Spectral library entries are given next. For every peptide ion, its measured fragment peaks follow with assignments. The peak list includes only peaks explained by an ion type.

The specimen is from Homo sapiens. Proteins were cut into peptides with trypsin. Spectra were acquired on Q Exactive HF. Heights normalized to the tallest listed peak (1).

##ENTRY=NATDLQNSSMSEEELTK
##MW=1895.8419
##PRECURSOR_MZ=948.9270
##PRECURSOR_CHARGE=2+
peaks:
moz 147.112 relInt 0.28 assignment y1; moz 158.092 relInt 0.45 assignment a2; moz 186.086 relInt 0.70 assignment b2;
moz 217.081 relInt 0.13 assignment int TD; moz 242.149 relInt 0.10 assignment int LQ; moz 243.108 relInt 0.06 assignment int QN;
moz 248.159 relInt 0.32 assignment y2; moz 269.122 relInt 0.07 assignment b3-18; moz 270.108 relInt 0.14 assignment b3-17;
moz 287.132 relInt 0.09 assignment b3; moz 357.176 relInt 0.08 assignment int DLQ; moz 361.244 relInt 0.14 assignment y3;
moz 384.149 relInt 0.13 assignment b4-18; moz 385.135 relInt 0.10 assignment b4-17; moz 402.160 relInt 0.49 assignment b4;
moz 487.247 relInt 0.11 assignment a5; moz 490.282 relInt 0.24 assignment y4; moz 515.248 relInt 0.10 assignment b5;
moz 619.325 relInt 0.30 assignment y5; moz 835.406 relInt 0.45 assignment y7; moz 931.411 relInt 0.34 assignment b9;
moz 966.443 relInt 0.12 assignment y8; moz 1053.486 relInt 0.43 assignment y9; moz 1140.513 relInt 0.61 assignment y10;
moz 1237.535 relInt 0.13 assignment y11-17; moz 1254.549 relInt 1.00 assignment y11; moz 1365.566 relInt 0.41 assignment y12-17;
moz 1382.602 relInt 0.32 assignment y12; moz 1495.693 relInt 0.24 assignment y13; moz 1610.698 relInt 0.24 assignment y14
Chance of being right: 0.99

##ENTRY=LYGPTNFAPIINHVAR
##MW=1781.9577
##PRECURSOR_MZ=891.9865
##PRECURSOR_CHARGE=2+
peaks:
moz 155.081 relInt 0.04 assignment int GP; moz 171.112 relInt 0.04 assignment int VA; moz 175.119 relInt 0.08 assignment y1;
moz 181.097 relInt 0.04 assignment int PT-18; moz 199.107 relInt 0.04 assignment int PT; moz 228.133 relInt 0.04 assignment int IN;
moz 238.117 relInt 0.05 assignment int GPT-18; moz 246.155 relInt 0.05 assignment y2; moz 249.159 relInt 0.07 assignment a2;
moz 256.129 relInt 0.04 assignment int GPT; moz 262.118 relInt 0.04 assignment int NF; moz 313.151 relInt 0.05 assignment int PTN;
moz 334.175 relInt 0.03 assignment b3; moz 341.217 relInt 0.03 assignment int IIN; moz 345.223 relInt 0.04 assignment y3;
moz 370.168 relInt 0.03 assignment int GPTN; moz 460.218 relInt 0.03 assignment int PTNF; moz 482.281 relInt 0.04 assignment y4;
moz 531.254 relInt 0.03 assignment int PTNFA; moz 596.327 relInt 0.11 assignment y5; moz 629.285 relInt 0.04 assignment b6-17;
moz 709.409 relInt 0.07 assignment y6; moz 745.404 relInt 0.05 assignment y14-17^2; moz 902.515 relInt 0.07 assignment y8-17;
moz 919.545 relInt 1.00 assignment y8; moz 973.555 relInt 0.04 assignment y9-17; moz 990.583 relInt 0.51 assignment y9;
moz 1137.652 relInt 0.19 assignment y10; moz 1251.684 relInt 0.12 assignment y11; moz 1352.744 relInt 0.07 assignment y12;
moz 1449.782 relInt 0.03 assignment y13; moz 1506.814 relInt 0.06 assignment y14
Chance of being right: 0.99

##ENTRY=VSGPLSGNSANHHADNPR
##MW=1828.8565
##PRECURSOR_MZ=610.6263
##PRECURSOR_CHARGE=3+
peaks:
moz 155.081 relInt 0.56 assignment int GP; moz 158.092 relInt 0.10 assignment y1-17; moz 159.113 relInt 0.21 assignment a2;
moz 175.119 relInt 0.38 assignment y1; moz 183.149 relInt 0.52 assignment int PL-28; moz 187.108 relInt 0.19 assignment b2;
moz 201.122 relInt 0.09 assignment int LS; moz 209.103 relInt 0.15 assignment int HA; moz 211.143 relInt 0.13 assignment int PL;
moz 224.103 relInt 0.11 assignment int SGP-18; moz 226.119 relInt 0.20 assignment b3-18; moz 242.111 relInt 0.29 assignment int SGP;
moz 258.143 relInt 0.10 assignment int LSG; moz 268.164 relInt 0.12 assignment int GPL; moz 272.170 relInt 0.32 assignment y2;
moz 386.214 relInt 1.00 assignment y3; moz 501.243 relInt 0.17 assignment y4; moz 572.280 relInt 0.55 assignment y5;
moz 616.782 relInt 0.09 assignment y11^2; moz 645.287 relInt 0.19 assignment y12^2; moz 688.808 relInt 0.73 assignment y13^2;
moz 709.339 relInt 0.86 assignment y6; moz 745.349 relInt 0.36 assignment y14^2; moz 846.394 relInt 0.14 assignment y7;
moz 865.899 relInt 0.11 assignment y17^2; moz 960.433 relInt 0.21 assignment y8; moz 1031.492 relInt 0.10 assignment y9
Chance of being right: 0.99

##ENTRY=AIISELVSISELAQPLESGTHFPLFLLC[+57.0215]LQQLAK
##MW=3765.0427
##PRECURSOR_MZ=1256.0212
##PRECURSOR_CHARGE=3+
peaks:
moz 157.133 relInt 0.45 assignment a2; moz 185.128 relInt 0.45 assignment b2; moz 217.080 relInt 0.18 assignment int SE;
moz 218.151 relInt 0.11 assignment y2; moz 226.117 relInt 0.20 assignment int QP; moz 298.211 relInt 0.16 assignment b3;
moz 312.153 relInt 0.42 assignment int ISE-18; moz 330.164 relInt 0.69 assignment int ISE; moz 367.233 relInt 0.23 assignment b4-18;
moz 385.240 relInt 0.13 assignment b4; moz 401.199 relInt 0.54 assignment int SELA; moz 459.292 relInt 0.16 assignment y4;
moz 496.276 relInt 0.70 assignment b5-18; moz 514.284 relInt 0.83 assignment b5; moz 587.346 relInt 0.14 assignment y5;
moz 609.361 relInt 0.13 assignment b6-18; moz 627.368 relInt 0.58 assignment b6; moz 726.433 relInt 0.22 assignment b7;
moz 795.455 relInt 0.43 assignment b8-18; moz 860.455 relInt 0.23 assignment y7; moz 908.540 relInt 0.13 assignment b9-18;
moz 973.538 relInt 0.19 assignment y8; moz 1156.616 relInt 0.43 assignment y20^2; moz 1420.736 relInt 0.40 assignment y25^2;
moz 1443.837 relInt 1.00 assignment y12; moz 1590.898 relInt 0.19 assignment y13; moz 1727.960 relInt 0.15 assignment y14;
moz 1973.050 relInt 0.18 assignment y17; moz 2312.218 relInt 0.65 assignment y20
Chance of being right: 0.99

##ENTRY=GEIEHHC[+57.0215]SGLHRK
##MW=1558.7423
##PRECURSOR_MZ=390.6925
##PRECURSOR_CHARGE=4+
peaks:
moz 159.077 relInt 1.00 assignment a2; moz 187.072 relInt 0.50 assignment b2; moz 303.214 relInt 0.12 assignment y2;
moz 332.171 relInt 0.07 assignment y8^3; moz 423.246 relInt 0.07 assignment y3-17; moz 429.229 relInt 0.13 assignment y7^2;
moz 440.272 relInt 0.66 assignment y3; moz 497.753 relInt 0.14 assignment y8^2; moz 553.362 relInt 0.12 assignment y4;
moz 566.288 relInt 0.12 assignment y9^2; moz 610.383 relInt 0.11 assignment y5; moz 621.790 relInt 0.10 assignment y10-18^2;
moz 697.410 relInt 0.39 assignment y6; moz 857.449 relInt 0.47 assignment y7; moz 994.489 relInt 0.15 assignment y8
Chance of being right: 0.99